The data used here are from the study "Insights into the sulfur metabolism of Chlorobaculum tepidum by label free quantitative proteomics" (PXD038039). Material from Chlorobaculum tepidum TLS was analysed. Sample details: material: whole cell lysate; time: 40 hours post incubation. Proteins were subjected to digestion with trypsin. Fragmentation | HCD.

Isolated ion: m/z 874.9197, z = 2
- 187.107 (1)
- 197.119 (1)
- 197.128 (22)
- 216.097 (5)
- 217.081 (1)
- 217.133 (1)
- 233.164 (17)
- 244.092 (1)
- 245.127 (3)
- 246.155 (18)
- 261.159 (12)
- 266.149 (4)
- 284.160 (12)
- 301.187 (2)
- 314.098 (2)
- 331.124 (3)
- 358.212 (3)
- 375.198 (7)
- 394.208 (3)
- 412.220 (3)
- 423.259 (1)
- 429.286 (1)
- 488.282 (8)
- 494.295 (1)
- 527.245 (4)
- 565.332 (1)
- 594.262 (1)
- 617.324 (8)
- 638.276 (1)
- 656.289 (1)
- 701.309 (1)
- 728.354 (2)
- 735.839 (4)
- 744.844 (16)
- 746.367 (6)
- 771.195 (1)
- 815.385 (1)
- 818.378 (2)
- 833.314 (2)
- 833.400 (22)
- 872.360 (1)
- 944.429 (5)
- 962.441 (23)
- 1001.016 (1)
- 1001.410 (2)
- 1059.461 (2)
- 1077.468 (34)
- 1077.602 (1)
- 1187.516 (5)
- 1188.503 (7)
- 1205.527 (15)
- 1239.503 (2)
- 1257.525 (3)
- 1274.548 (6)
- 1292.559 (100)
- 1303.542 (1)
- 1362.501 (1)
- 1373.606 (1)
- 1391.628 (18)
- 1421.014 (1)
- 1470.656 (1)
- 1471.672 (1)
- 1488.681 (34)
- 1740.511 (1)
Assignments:
* 187.107 = VS internal
* 197.128 = PV internal
* 216.097 = SQ internal
* 217.081 = ES internal
* 217.133 = FP-28 internal
* 233.164 = a2
* 244.092 = QD internal
* 245.127 = FP internal
* 246.155 = y2
* 261.159 = b2
* 266.149 = PVS-18 internal
* 284.160 = PVS internal
* 331.124 = SQD internal
* 358.212 = b3
* 375.198 = y3
* 412.220 = PVSQ internal
* 488.282 = y4
* 527.245 = PVSQD internal
* 594.262 = y10-18(2+)
* 617.324 = y5
* 638.276 = y11-17(2+)
* 656.289 = PVSQDE internal
* 728.354 = y6-18
* 735.839 = y13-18(2+)
* 744.844 = y13(2+)
* 746.367 = y6
* 815.385 = y7-18
* 818.378 = y14(2+)
* 833.400 = y7
* 944.429 = y8-18
* 962.441 = y8
* 1059.461 = y9-18
* 1077.468 = y9
* 1187.516 = y10-18
* 1188.503 = y10-17
* 1205.527 = y10
* 1274.548 = y11-18
* 1292.559 = y11
* 1373.606 = y12-18
* 1391.628 = y12
* 1470.656 = y13-18
* 1471.672 = y13-18 isotope
* 1488.681 = y13
Proposed sequence: LFPVSQDESEEIEAR (secure, 99%)
Modifications: none; Calculated mass: 1747.8265 Da; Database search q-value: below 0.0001; Observed mass: 1747.825 Da; Order not shown by the fragments: A14-R15